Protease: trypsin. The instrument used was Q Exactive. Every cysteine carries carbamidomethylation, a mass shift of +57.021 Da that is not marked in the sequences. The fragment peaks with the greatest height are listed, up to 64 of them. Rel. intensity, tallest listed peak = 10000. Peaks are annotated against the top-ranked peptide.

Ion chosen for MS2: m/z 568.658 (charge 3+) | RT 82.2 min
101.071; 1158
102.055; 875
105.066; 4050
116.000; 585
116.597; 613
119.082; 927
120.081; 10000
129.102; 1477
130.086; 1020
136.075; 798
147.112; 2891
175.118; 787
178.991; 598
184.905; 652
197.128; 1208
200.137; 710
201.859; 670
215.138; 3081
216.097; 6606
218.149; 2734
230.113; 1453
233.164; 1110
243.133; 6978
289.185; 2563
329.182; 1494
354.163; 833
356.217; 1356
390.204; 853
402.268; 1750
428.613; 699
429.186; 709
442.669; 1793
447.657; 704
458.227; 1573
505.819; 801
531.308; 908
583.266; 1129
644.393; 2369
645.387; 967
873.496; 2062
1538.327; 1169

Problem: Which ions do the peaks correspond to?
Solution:
120.081	imm(F)
243.133	int IE
216.097	b_2+
215.138	int IT
147.112	y_1+
218.149	y_2+
289.185	y_3+
644.393	y_6+
873.496	y_8+
402.268	y_4+
458.227	b_4+
329.182	b_3+
129.102	y_1-H2O+
230.113	int TQ
356.217	int IEL
197.128	int IT-H2O
101.071	imm(Q)
130.086	y_1-NH3+
531.308	y_5+
102.055	imm(E)
200.137	y_2-H2O+

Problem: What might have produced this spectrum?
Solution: SQIELFITQLEIAAK [99%]

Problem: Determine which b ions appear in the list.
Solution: b2, b3 and b4.